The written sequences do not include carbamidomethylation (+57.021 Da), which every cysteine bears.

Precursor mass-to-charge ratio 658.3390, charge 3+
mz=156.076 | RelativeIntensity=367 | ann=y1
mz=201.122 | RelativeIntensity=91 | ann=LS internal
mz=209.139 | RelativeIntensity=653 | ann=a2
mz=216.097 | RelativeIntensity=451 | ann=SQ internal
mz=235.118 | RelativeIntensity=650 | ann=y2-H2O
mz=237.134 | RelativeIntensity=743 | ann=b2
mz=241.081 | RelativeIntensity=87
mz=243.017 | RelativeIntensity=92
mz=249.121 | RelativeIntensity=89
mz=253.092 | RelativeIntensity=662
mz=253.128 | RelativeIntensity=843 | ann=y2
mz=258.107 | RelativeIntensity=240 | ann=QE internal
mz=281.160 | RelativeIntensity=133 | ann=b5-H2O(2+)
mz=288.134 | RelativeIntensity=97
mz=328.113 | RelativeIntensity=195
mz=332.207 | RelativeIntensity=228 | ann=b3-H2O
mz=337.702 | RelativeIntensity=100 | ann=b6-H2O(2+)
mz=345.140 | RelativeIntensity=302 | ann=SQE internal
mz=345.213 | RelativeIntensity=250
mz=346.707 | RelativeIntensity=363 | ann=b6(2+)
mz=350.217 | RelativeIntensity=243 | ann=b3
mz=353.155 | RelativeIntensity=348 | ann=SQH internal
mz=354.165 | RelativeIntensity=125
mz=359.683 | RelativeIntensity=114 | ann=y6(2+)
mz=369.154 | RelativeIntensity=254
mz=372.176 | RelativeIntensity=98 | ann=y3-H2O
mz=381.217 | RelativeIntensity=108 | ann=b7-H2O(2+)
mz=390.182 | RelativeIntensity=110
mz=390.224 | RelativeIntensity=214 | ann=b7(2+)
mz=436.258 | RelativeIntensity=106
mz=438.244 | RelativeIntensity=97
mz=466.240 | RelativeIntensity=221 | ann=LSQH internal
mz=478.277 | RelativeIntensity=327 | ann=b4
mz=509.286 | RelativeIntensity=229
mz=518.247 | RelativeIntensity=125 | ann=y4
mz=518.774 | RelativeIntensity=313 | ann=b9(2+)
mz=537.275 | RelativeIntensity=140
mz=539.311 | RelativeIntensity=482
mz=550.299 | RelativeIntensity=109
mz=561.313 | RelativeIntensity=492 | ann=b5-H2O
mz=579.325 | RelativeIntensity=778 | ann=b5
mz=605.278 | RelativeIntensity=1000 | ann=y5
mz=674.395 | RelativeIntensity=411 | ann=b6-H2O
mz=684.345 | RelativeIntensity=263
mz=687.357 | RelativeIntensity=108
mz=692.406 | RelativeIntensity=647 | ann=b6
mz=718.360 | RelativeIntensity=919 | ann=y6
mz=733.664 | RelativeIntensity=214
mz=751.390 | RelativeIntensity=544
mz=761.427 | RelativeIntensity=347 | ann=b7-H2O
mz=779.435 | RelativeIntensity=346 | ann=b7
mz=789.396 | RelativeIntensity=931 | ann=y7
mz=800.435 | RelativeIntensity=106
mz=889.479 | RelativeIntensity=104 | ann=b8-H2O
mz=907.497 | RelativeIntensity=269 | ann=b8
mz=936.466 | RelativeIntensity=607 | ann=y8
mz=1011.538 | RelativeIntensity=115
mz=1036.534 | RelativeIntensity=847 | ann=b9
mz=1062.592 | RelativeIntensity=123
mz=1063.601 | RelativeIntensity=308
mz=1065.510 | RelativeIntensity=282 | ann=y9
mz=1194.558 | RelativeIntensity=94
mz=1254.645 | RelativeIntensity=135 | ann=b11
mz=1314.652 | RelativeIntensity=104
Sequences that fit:
- HVIQTLSQEFALSQHPH with an M+1 precursor: 0.90
Mods: none
Molecular formula: C88H134N26O26
Explained intensity: 75%
Cleavages seen: 14 of 16
From protein: Protein VAC14 homolog (VAC14, Q08AM6)
Species: Homo sapiens
Observed mass: 1971.995 Da (M+1 peak)
Residues whose order the peaks leave open: H1-V2, Q14-H15

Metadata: Sample species: Homo sapiens. Sample conditions: strain: HCA2-hTert; material: primary fibroblasts; genotype: wild type; treatment: heavy SILAC labeling (13C6 Arg, 13C6 Lys); time: 4 days of labeling; medium: SILAC MEM with 15% dialyzed FBS; setting: confluent quiescent culture; fraction: 6. Precursors were fragmented using HCD.